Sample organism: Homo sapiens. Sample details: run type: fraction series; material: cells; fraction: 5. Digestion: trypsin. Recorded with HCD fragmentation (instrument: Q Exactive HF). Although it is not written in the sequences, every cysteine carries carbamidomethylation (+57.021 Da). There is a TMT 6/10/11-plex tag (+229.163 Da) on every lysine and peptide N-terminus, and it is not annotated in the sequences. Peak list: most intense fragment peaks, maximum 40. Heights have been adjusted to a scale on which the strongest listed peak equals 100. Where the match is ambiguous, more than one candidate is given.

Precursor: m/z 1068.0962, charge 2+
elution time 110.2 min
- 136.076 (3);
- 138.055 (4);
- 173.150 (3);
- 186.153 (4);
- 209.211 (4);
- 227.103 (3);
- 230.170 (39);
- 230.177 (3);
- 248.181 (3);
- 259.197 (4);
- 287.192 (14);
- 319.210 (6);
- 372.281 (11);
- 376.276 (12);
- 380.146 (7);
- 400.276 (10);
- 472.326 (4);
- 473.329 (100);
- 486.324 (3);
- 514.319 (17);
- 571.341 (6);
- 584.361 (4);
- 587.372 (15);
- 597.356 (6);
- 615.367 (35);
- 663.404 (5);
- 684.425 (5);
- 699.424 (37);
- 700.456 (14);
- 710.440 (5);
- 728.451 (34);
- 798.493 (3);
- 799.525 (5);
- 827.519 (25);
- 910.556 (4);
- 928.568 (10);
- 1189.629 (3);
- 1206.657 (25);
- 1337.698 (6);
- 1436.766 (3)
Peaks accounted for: 473.329 -> y2, 230.170 -> tag ion, 699.424 -> y4, 615.367 -> b4, 728.451 -> b5, 827.519 -> b6, 1206.657 -> b9, 514.319 -> b3, 587.372 -> a4, 287.192 -> b1, 700.456 -> a5, 376.276 -> y1, 372.281 -> a2, 928.568 -> b7, 400.276 -> b2, 380.146 -> internal TYD, 1337.698 -> b10, 597.356 -> b4-H2O, 799.525 -> a6, 710.440 -> b5-H2O, 910.556 -> b7-H2O, 584.361 -> y3-H2O, 259.197 -> a1, 136.076 -> Imm-Y, 798.493 -> y5, 486.324 -> a3, 1436.766 -> b11, 1189.629 -> b9-NH3, 227.103 -> internal PE
Likeliest peptide: GINTLVTYDMVPEPK
Est. probability: 99%
Chemical formula: C91[13C]8H161N19[15N]2O28S
Theoretical neutral mass: 2134.1750 Da
Cleavages seen: 12 of 14
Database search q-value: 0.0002
Protein match: Cytochrome c oxidase subunit 5A, mitochondrial (COX5A, P20674)
Protein's organism: Homo sapiens
Residues the ladder does not order: Y8-D9, P12-E13